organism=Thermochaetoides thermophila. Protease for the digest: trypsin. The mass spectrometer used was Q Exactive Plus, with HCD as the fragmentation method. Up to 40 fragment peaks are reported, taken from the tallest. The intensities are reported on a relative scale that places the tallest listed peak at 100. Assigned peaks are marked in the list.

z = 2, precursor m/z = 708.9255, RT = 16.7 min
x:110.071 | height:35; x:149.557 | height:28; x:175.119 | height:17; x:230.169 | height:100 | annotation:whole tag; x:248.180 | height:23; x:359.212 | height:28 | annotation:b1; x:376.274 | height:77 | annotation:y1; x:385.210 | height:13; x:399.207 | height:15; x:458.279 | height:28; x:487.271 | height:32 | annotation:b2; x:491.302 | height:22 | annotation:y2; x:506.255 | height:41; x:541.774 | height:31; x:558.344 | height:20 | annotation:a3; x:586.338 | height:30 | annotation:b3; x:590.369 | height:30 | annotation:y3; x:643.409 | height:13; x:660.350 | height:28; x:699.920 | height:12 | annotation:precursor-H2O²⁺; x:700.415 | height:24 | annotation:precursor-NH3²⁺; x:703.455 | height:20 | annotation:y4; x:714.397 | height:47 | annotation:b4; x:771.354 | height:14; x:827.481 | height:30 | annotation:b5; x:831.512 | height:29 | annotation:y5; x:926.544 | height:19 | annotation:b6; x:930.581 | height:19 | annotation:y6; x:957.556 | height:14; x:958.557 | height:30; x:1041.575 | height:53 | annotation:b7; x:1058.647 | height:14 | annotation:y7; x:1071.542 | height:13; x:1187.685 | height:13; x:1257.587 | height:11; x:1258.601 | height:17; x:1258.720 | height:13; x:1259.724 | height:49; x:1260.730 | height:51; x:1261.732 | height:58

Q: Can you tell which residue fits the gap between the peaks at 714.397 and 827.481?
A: The interval measures 113.084 and matches leucine or isoleucine (L/I), residue mass 113.084.

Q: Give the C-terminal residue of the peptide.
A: The residue is lysine (K).

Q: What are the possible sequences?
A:
#1 (tmt)-EQVQIVDK(tmt) (99%)